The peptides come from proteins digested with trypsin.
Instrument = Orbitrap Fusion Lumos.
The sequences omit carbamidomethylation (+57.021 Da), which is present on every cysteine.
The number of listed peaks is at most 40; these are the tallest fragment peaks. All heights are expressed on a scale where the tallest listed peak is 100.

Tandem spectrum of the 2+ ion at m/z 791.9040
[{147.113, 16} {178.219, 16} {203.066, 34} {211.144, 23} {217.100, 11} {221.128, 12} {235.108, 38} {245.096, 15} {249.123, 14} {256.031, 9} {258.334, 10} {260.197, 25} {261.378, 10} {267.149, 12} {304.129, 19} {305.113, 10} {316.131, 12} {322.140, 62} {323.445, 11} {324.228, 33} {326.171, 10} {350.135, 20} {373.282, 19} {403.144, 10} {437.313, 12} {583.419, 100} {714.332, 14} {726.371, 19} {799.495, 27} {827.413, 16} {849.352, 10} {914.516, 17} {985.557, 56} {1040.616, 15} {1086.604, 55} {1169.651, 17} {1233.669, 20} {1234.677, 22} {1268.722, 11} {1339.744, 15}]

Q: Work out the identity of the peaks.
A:
y(1)	147.113
b(2)	203.066
int(PL)	211.144
int(FT-CO)	221.128
int(FT)	249.123
y(2)	260.197
a(3)	322.140
int(PLI)	324.228
int(DPL)	326.171
b(3)	350.135
y(3)	373.282
int(ADTD)	403.144
int(PLII)	437.313
y(5)	583.419
y(7)	799.495
y(8)	914.516
y(9)	985.557
y(10)	1086.604
y(11)	1233.669
y(11) isotope	1234.677

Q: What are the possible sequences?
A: SDFFTADTDPLIIK
Posterior probability: 99%